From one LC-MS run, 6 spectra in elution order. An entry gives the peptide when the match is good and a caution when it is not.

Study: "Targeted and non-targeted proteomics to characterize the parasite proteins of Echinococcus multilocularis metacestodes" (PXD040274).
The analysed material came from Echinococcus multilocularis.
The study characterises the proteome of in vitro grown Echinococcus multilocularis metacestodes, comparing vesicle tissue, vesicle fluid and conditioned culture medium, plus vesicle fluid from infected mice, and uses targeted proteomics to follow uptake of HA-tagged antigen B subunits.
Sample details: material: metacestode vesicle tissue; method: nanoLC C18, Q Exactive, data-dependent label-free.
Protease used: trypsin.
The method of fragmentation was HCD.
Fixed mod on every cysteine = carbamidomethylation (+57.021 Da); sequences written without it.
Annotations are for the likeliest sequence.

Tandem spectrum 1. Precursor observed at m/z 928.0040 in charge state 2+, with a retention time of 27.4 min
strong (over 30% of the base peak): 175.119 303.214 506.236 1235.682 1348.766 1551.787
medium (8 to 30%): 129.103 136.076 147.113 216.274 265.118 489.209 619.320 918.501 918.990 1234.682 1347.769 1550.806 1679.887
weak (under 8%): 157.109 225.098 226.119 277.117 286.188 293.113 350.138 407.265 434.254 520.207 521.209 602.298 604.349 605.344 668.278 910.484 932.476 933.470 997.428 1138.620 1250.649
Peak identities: y1 175.119; y2 303.214; y5 604.349; y11 1234.682; y12 1347.769; b4 506.236; b5 619.320; b8 910.484; b14 1550.806; y1-18 157.109; y2-17 286.188; y15-17 1679.887; b4-17 489.209; b5-17 602.298; prec-17^2 918.501; AYD internal 350.138; Imm-Y 136.076; y11+i 1235.682; y12+i 1348.766
ID: RAYDIPPPPLEVSDKR picked at isotope +2
Est. probability: 0.90
Formula: C83H133N23O25
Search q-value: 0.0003
Protein match: phosphoglycerate mutase (2,3-diphosphoglycerate-dependent) (EmuJ_000799500, A0A068YDW9)
Position in protein: 118-133
Taxon: Echinococcus multilocularis
Residues the ladder does not order: R1-D4, P9-E11, V12-D14

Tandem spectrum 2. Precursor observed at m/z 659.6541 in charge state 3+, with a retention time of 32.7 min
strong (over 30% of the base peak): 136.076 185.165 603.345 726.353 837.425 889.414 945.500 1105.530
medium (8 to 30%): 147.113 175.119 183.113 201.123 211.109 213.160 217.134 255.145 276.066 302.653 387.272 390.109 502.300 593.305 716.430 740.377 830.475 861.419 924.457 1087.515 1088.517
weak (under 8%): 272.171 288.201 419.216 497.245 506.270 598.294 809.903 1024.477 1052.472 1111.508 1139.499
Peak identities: y1 147.113; y14^2 809.903; b2-18 211.109; a2 201.123
ID: EVESSVQELRDDLEAEK picked at isotope +1
Est. probability: 0.55

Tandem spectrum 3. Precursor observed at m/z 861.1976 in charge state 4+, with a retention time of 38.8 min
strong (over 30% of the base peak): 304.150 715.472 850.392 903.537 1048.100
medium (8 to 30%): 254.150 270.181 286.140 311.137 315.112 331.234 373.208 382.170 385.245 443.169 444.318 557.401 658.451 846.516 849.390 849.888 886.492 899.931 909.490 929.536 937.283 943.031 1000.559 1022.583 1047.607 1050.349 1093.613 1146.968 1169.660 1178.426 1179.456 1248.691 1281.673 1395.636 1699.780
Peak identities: y3 373.208; y10 1169.660; y16^2 886.492; y17^2 943.031; y19^2 1048.100; b3 315.112; b4 443.169
ID: GPCQVEVTCEGKPIIGSPFTILVRPTTEPEK picked at isotope +2
Est. probability: 0.60

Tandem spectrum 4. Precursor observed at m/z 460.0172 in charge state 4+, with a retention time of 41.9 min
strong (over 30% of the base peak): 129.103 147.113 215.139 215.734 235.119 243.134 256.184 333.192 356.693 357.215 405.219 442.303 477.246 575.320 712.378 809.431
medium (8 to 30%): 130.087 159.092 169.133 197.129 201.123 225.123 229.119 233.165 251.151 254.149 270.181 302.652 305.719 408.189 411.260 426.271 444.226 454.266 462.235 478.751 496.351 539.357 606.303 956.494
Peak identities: y1 147.113; y2 333.192; y3 462.235; y4 575.320; y5 712.378; y5^2 356.693; y6 809.431; y6^2 405.219; y7 956.494; y7^2 478.751; b4 442.303; b5 539.357; b5^2 270.181; y1-18 129.103; y1-17 130.087; y3-18 444.226; b3-18^2 169.133; PV internal 197.129; LS internal 201.123; EL-28 internal 215.139; EL-18 internal 225.123; VE internal 229.119; PH internal 235.119; EL internal 243.134; HL internal 251.151; KLSP internal 426.271; PHLE internal 477.246; Imm-W 159.092
ID: LKLSPVELFPHLEWK picked at isotope +1
Est. probability: 0.99
Formula: C90H138N20O21
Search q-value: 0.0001
Protein match: Enoyl-[acyl-carrier-protein] reductase, mitochondrial (EmuJ_000727100, A0A068Y8Y4)
Position in protein: 320-334
Taxon: Echinococcus multilocularis
Residues the ladder does not order: L1-S4, V6-L8

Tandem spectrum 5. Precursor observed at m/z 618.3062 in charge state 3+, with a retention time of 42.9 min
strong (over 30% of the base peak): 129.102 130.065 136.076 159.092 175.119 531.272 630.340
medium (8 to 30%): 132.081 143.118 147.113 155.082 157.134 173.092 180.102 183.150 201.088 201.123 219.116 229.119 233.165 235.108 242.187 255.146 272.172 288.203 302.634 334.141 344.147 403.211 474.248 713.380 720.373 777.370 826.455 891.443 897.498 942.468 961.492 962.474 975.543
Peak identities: y1 175.119; y2 272.172; y3 403.211; y4 474.248; y5 531.272; y6 630.340; y7 777.370; y9 961.492; b2 201.088; y2-17 255.146; y4-17^2 229.119; y7-64 713.380; y8-64 826.455; y9-64 897.498; a2 173.092; DID internal 344.147
ID: EAFTDIDVALM(+15.99)VGAMPR picked at isotope +1
Est. probability: 0.99
Formula: C80H130N20O26S2
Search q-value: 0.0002
Protein match: Malate dehydrogenase, cytoplasmic (EmuJ_000417100, A0A068Y451)
Position in protein: 76-92
Taxon: Echinococcus multilocularis
Residues the ladder does not order: E1-A2, F3-V8, A9-L10

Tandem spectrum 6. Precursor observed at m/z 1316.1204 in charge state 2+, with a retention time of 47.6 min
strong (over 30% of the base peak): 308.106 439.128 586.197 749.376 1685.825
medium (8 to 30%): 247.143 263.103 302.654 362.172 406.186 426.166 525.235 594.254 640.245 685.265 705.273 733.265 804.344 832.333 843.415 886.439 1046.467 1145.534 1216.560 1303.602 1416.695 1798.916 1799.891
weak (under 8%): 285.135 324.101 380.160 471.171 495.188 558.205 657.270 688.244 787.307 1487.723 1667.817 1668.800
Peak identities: y3 406.186; y6 749.376; y7 886.439; y8 1046.467; y9 1145.534; y11 1303.602; y12 1416.695; y13 1487.723; y15 1685.825; y15^2 843.415; y16 1798.916; b2 308.106; b3 471.171; b4 586.197; b5 733.265; b6 832.333; y15-18 1667.817; y15-17 1668.800; a4 558.205; a5 705.273; a6 804.344; FV internal 247.143; DF internal 263.103; CY internal 324.101; DFV internal 362.172; YDF internal 426.166; CYD internal 439.128; YDFV internal 525.235
ID: FCYDFVIPTALSAVCHPFVCAR picked at isotope +1
Est. probability: 0.99
Formula: C120H176N30O31S3
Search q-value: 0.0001
Protein match: Mitochondrial carrier 2 (EmuJ_000505100, A0A068Y6G6)
Position in protein: 14-35
Taxon: Echinococcus multilocularis
Residues the ladder does not order: F1-C2, P8-T9, S12-A13, P17-V19, C20-R22